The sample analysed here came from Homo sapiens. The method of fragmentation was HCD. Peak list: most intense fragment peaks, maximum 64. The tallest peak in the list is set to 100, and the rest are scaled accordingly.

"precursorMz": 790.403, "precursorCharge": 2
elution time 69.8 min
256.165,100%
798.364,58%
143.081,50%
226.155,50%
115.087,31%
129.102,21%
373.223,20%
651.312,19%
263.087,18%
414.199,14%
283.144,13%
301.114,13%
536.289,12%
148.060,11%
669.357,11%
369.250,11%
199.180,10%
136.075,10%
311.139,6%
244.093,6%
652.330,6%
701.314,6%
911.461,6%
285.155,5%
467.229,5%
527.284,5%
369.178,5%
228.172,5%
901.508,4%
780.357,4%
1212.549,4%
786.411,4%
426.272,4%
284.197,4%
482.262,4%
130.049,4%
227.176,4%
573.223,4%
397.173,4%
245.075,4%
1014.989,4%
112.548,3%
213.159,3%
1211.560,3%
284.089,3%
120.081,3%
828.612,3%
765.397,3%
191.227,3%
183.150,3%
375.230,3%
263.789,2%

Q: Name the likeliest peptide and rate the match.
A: [Carbamyl]-VILGNELPKFYDE
Confidence: secure
Alternatives: none close

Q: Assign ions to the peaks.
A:
mz,ion
115.087,a1+
120.081,immonium F
130.049,y1-H2O+
136.075,immonium Y
143.081,b1+
148.060,y1+
199.180,int. IL-CO
226.155,int. PK
227.176,int. IL
228.172,a2+
244.093,int. NE
245.075,y2-H2O+
256.165,b2+
263.087,y2+
283.144,int. FY-CO
284.197,int. ILG
285.155,int. LGN
301.114,int. GNE
311.139,int. FY
369.250,b3+
373.223,int. PKF
414.199,int. LGNE
426.272,b4+
536.289,int. PKFY
573.223,y4+
651.312,int. PKFYD
652.330,b6-NH3+
669.357,b6+
701.314,y5+
780.357,y6-H2O+
798.364,y6+
911.461,y7+
1211.560,y10+

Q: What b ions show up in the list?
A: b1, b2, b3, b4 and b6.